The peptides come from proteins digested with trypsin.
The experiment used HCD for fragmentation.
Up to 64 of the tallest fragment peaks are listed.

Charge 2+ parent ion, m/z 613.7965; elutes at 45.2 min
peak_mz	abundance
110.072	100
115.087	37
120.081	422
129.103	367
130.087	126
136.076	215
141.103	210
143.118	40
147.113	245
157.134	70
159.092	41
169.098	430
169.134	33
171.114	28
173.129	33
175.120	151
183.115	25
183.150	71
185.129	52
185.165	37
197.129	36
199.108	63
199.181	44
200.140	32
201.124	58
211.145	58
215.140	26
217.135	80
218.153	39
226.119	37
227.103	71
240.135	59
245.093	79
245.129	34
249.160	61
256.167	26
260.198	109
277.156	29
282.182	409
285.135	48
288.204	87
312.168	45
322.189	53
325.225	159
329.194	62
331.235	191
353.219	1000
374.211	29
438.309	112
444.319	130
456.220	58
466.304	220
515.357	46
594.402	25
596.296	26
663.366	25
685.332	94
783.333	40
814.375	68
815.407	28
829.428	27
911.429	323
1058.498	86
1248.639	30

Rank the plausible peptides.
APFPEYAEFR (prob. 0.99)

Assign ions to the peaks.
m/z 120.081: immonium F
m/z 136.076: immonium Y
m/z 141.103: a2
m/z 169.098: b2
m/z 175.120: y1
m/z 322.189: y2
m/z 456.220: y7(2+)
m/z 685.332: y5
m/z 814.375: y6
m/z 911.429: y7
m/z 1058.498: y8

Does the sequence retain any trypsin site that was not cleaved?
The peptide contains none.

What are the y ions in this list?
y1, y2, y5, y6, y7 and y8.